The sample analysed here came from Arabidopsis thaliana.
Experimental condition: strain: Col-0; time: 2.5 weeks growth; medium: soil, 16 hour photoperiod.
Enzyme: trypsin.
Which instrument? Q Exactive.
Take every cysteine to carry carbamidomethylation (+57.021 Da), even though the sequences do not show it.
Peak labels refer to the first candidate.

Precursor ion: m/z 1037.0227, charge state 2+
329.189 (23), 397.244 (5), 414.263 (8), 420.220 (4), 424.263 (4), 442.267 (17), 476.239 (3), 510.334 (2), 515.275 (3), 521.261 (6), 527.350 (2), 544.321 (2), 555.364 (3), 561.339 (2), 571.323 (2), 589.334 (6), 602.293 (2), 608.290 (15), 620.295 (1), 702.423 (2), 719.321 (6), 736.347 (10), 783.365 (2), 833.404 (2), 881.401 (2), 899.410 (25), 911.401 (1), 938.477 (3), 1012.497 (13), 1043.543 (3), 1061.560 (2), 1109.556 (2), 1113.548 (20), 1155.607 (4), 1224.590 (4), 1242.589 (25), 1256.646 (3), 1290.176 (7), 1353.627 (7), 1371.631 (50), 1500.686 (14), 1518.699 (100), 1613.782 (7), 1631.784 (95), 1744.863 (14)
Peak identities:
521.26  y5
608.29  y6
736.35  y7
899.41  y8
1012.50  y9
1113.55  y10
1242.59  y11
1371.63  y12
1518.70  y13
1631.78  y14
1744.86  y15
442.27  b5
702.42  b7
1061.56  b10
719.32  y7-NH3
881.40  y8-H2O
1224.59  y11-H2O
1353.63  y12-H2O
1500.69  y13-H2O
1613.78  y14-H2O
1043.54  b10-H2O
Best match: ISGAILFEETLYQSTTDGK [firm]
PTMs: none
Monoisotopic mass: 2072.0314 Da
Precursor mass error: -0.3 ppm
Bonds covered: 11 of 18
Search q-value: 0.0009
Neutral mass: 2072.031 Da
Peptide ends: one end was not made by the enzyme